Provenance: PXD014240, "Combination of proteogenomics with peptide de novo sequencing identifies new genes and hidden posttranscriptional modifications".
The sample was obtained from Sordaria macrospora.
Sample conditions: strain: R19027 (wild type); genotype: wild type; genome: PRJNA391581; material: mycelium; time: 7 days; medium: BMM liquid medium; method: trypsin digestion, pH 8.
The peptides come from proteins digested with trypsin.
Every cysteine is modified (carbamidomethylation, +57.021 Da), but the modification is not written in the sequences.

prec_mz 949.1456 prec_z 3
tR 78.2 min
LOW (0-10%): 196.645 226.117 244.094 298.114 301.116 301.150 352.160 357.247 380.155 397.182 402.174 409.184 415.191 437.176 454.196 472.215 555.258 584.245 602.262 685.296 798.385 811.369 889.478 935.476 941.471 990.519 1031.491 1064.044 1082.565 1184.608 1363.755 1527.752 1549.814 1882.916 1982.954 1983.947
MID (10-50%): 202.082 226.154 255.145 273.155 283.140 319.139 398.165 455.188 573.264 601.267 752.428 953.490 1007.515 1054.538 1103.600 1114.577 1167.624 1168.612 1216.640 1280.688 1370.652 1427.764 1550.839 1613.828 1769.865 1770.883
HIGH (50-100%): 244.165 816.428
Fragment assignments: 244.165 [y2] | 357.247 [y3] | 816.428 [y7] | 953.490 [y8] | 1054.538 [y9] | 1167.624 [y10] | 1280.688 [y11] | 1427.764 [y12] | 1613.828 [y14] | 202.082 [b3] | 301.150 [b4] | 415.191 [b5] | 472.215 [b6] | 1064.044 [b21(2+)] | 226.154 [y2-H2O] | 752.428 [y7-CH4SO] | 935.476 [y8-H2O] | 283.140 [b4-H2O] | 397.182 [b5-H2O] | 398.165 [b5-NH3] | 454.196 [b6-H2O] | 455.188 [b6-NH3] | 601.267 [b7-H2O] | 602.262 [b7-NH3] | 273.155 [a4] | 244.094 [DQ internal] | 301.116 [DQG internal] | 319.139 [NGF internal]
Rank 1: GGSVNGFTLDQGVGEFILTHPNM[+15.9949]TIPK
Reliability: 0.99
Lower-ranked matches: n/a
Error: +1.2 ppm
Share of listed intensity explained: 62%
Cleavages seen: 14 of 26
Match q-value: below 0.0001
Order not shown by the fragments: G1-S3, F7-V13, G14-E15, N22-T24, P26-K27